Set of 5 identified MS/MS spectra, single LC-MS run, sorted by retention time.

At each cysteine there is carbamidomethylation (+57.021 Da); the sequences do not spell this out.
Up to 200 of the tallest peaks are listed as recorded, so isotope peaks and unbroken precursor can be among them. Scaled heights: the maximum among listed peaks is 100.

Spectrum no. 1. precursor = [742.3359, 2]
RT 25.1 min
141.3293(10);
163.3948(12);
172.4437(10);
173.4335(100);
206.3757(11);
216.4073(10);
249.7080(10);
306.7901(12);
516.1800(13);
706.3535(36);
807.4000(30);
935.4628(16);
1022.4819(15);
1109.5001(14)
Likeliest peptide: TGSESSQTGASATSGR
How sure: highly likely
Calculated monoisotopic mass: 1482.6546 Da
Error: +1.8 ppm
Peaks accounted for: y8 (706.3535) | y9 (807.4000) | y10 (935.4628) | y11 (1022.4819) | y12 (1109.5001)

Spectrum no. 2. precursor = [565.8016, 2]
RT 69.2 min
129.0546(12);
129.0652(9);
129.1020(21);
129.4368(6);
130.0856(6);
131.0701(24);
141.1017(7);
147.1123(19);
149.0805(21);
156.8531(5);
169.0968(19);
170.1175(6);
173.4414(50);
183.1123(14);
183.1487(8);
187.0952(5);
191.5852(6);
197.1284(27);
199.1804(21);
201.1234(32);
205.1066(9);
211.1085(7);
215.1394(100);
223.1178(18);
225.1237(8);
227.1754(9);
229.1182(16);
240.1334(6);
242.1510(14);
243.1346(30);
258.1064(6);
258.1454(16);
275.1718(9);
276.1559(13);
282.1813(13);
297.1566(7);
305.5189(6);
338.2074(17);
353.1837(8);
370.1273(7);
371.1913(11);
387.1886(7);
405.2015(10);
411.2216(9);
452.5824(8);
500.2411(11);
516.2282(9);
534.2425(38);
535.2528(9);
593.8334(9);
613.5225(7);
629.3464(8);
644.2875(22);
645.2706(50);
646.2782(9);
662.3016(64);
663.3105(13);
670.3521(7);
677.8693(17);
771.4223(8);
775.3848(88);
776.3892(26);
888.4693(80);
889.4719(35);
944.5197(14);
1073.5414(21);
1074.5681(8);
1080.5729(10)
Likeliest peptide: EILLQEEEK
How sure: almost certain
Calculated monoisotopic mass: 1129.5867 Da
Error: +1.7 ppm
Peaks accounted for: y1-H2O (129.1020) | y1-NH3 (130.0856) | y1 (147.1123) | int(IL-CO) (199.1804) | a2 (215.1394) | b2-H2O (225.1237) | int(IL) (227.1754) | int(LQ) (242.1510) | b2 (243.1346) | y2-H2O (258.1454) | y2 (276.1559) | b3-H2O (338.2074) | int(LQE-H2O) (353.1837) | int(LQE) (371.1913) | y3-H2O (387.1886) | y3 (405.2015) | y4-H2O (516.2282) | y4 (534.2425) | y5-H2O (644.2875) | y5-NH3 (645.2706) | y5-NH3 isotope (646.2782) | y5 (662.3016) | y5 isotope (663.3105) | y6 (775.3848) | y6 isotope (776.3892) | y7 (888.4693) | y7 isotope (889.4719)

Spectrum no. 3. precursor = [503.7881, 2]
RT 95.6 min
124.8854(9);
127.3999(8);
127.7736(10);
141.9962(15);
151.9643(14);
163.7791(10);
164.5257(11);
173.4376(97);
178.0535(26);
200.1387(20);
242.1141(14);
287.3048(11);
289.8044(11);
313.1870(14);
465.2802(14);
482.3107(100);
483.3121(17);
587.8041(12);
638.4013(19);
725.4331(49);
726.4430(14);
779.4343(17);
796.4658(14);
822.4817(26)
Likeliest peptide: (+42.01)-AAPSGVPPLR
How sure: highly likely
Calculated monoisotopic mass: 1005.5607 Da
Error: +0.9 ppm
Peaks accounted for: int(PSG) (242.1141) | y4-NH3 (465.2802) | y4 (482.3107) | y4 isotope (483.3121) | y6 (638.4013) | y7 (725.4331) | y7 isotope (726.4430) | y8 (822.4817)

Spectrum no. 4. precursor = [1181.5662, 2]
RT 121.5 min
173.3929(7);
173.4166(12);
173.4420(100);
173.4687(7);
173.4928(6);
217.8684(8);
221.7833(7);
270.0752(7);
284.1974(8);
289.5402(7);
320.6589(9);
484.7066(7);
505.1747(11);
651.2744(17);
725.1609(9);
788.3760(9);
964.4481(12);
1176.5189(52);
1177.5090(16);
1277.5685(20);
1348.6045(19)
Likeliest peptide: IGLLTCQDLATPDAELCQESK
How sure: highly likely
Calculated monoisotopic mass: 2361.1192 Da
Error: -0.6 ppm
Peaks accounted for: b3 (284.1974) | int(TCQD) (505.1747) | y5 (651.2744) | y8 (964.4481) | y10 (1176.5189) | y11 (1277.5685) | y12 (1348.6045)

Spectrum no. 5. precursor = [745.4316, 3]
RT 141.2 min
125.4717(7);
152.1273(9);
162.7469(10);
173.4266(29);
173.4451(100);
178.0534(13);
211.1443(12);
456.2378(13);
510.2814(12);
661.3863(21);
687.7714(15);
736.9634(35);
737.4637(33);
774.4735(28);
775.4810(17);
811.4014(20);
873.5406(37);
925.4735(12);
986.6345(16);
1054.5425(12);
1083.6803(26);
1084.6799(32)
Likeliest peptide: LGAGQTPGELLNPLVLNSILSK
How sure: highly likely
Calculated monoisotopic mass: 2233.2682 Da
Error: +2.1 ppm
Peaks accounted for: y6 (661.3863) | y7 (774.4735) | y7 isotope (775.4810) | b9 (811.4014) | y8 (873.5406) | y9 (986.6345) | y10 (1083.6803) | y10 isotope (1084.6799)

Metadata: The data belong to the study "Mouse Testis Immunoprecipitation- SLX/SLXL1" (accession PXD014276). Origin (species): Mus musculus. Immunoprecipitation of SLX/SLXL1 from mouse testis lysate followed by mass spectrometry. Testes from wild type, Slx knockout, Slxl1 knockout and double knockout males were compared to identify interacting proteins. Proteins were proteolysed with trypsin. Fragmentation was carried out by HCD.